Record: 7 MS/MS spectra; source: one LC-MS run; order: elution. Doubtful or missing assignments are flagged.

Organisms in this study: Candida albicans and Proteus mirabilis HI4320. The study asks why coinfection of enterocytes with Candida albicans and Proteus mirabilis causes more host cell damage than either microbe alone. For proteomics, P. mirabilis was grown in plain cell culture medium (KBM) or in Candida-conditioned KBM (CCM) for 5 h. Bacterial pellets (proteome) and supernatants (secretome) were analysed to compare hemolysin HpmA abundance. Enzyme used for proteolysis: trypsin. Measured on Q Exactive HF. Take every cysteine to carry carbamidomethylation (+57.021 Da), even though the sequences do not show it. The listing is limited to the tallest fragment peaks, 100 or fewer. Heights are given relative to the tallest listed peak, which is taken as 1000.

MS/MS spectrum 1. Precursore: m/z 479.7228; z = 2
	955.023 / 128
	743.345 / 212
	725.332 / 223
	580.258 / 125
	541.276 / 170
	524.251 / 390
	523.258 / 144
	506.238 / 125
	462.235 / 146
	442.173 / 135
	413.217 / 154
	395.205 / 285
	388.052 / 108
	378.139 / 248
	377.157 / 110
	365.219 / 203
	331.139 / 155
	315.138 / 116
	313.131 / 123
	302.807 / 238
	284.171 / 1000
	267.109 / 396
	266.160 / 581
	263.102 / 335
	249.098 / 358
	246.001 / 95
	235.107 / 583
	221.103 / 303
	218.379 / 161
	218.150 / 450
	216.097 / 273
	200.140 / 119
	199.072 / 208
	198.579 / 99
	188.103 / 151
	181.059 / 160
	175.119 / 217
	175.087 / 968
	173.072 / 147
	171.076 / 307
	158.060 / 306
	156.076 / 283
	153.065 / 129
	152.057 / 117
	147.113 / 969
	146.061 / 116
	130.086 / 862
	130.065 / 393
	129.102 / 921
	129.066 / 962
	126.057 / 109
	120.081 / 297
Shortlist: no reliable match

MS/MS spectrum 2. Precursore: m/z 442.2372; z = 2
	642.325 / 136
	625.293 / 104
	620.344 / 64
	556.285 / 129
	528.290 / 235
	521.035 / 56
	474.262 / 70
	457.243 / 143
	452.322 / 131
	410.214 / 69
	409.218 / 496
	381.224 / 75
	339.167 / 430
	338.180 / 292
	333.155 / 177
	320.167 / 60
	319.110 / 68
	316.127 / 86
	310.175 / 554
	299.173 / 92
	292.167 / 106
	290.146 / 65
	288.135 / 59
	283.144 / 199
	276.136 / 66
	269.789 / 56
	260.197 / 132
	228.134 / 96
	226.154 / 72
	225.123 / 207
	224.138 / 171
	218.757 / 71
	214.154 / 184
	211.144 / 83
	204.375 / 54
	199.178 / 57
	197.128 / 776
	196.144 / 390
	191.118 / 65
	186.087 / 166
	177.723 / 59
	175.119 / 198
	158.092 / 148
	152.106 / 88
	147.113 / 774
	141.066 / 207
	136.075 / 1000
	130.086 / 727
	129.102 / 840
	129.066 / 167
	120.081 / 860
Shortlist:
  QLNAFYK [90%]
Annotated peaks:
* 120.081 = imm(F)
* 129.102 = y1-H2O
* 130.086 = y1-NH3
* 136.075 = imm(Y)
* 147.113 = y1
* 158.092 = internal-NA-CO
* 186.087 = internal-NA
* 214.154 = a2
* 224.138 = b2-H2O
* 225.123 = b2-NH3
* 228.134 = internal-LN
* 292.167 = y2-H2O
* 299.173 = internal-LNA
* 310.175 = y2
* 333.155 = internal-NAF
* 338.180 = b3-H2O
* 339.167 = b3-NH3
* 409.218 = b4-H2O
* 457.243 = y3
* 556.285 = b5-H2O
* 625.293 = y5-NH3
* 642.325 = y5

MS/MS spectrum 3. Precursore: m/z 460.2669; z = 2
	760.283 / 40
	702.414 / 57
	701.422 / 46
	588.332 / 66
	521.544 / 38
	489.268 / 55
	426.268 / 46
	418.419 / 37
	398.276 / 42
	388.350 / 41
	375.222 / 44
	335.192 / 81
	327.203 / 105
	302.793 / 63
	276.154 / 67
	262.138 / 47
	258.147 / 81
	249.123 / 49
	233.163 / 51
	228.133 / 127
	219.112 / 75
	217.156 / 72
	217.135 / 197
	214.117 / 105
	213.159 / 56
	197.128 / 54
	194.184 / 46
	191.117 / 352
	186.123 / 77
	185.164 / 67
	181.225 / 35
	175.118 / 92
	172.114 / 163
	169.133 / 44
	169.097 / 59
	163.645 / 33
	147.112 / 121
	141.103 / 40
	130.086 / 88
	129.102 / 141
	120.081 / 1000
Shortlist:
  AFLVNVEK [95%]
Annotated peaks:
* 120.081 = imm(F)
* 129.102 = y1-H2O
* 130.086 = y1-NH3
* 147.112 = y1
* 185.164 = internal-LV-CO
* 186.123 = internal-VN-CO
* 191.117 = a2
* 213.159 = internal-LV
* 214.117 = internal-VN
* 219.112 = b2
* 258.147 = y2-H2O
* 276.154 = y2
* 327.203 = internal-LVN
* 375.222 = y3
* 426.268 = internal-LVNV
* 489.268 = y4
* 588.332 = y5
* 701.422 = y6

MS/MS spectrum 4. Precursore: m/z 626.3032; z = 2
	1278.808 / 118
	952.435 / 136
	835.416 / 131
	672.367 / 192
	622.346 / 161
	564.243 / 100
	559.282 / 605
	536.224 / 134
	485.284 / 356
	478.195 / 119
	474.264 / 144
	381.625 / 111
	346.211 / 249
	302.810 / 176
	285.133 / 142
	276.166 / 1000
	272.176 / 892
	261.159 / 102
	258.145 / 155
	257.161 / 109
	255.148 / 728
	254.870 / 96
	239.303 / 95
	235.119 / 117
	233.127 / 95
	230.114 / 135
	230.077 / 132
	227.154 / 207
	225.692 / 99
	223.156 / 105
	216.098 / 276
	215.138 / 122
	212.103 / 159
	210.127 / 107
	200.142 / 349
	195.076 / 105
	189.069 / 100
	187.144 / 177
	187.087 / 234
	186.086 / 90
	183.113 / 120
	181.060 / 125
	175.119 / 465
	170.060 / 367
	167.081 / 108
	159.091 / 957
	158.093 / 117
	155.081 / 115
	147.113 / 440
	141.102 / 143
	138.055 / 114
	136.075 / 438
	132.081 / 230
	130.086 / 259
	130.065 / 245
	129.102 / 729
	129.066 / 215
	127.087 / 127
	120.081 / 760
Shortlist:
  WIESDFQAQK [85%]
  anything else [15%]
Annotated peaks:
* 120.081 = imm(F)
* 129.102 = y1-H2O
* 130.086 = y1-NH3
* 147.113 = y1
* 159.091 = imm(W)
* 257.161 = y2-H2O
* 258.145 = y2-NH3
* 272.176 = a2
* 346.211 = y3
* 474.264 = y4
* 478.195 = internal-SDFQ
* 952.435 = y8

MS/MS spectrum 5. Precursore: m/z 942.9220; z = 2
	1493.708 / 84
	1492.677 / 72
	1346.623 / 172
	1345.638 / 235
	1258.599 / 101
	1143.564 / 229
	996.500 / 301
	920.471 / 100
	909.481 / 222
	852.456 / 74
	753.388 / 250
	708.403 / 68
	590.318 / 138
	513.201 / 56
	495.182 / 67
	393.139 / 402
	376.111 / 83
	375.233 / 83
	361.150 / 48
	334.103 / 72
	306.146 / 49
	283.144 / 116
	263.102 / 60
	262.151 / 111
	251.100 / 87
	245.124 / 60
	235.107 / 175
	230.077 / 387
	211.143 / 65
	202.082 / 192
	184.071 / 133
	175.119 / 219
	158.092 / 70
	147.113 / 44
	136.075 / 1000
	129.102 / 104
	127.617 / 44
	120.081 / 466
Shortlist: no peptide assigned

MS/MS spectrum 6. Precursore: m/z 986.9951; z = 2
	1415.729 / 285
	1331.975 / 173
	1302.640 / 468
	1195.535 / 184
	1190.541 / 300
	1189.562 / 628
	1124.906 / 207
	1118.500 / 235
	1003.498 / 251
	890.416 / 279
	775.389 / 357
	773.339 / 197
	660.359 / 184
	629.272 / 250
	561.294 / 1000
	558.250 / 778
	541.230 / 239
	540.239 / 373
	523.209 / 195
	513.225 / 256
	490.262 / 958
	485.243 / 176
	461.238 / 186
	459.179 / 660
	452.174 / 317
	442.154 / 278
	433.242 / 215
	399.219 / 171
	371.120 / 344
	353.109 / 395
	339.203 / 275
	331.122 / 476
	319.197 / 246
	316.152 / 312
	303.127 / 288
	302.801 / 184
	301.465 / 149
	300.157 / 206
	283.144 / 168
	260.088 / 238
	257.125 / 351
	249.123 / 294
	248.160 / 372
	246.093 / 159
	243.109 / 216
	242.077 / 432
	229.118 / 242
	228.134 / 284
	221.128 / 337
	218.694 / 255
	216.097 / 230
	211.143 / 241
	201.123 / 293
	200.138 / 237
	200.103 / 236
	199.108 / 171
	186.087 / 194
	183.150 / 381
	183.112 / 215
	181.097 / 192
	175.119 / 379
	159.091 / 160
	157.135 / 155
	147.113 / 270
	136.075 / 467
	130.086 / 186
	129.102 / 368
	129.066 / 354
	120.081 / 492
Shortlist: no reliable match

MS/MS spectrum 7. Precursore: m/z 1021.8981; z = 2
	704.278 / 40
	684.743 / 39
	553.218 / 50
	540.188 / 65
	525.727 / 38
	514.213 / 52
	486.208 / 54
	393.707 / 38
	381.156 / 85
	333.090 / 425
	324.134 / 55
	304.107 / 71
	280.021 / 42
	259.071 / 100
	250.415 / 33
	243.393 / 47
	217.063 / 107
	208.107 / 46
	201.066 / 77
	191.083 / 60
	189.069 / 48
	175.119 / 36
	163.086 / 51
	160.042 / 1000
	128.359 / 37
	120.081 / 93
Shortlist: unidentified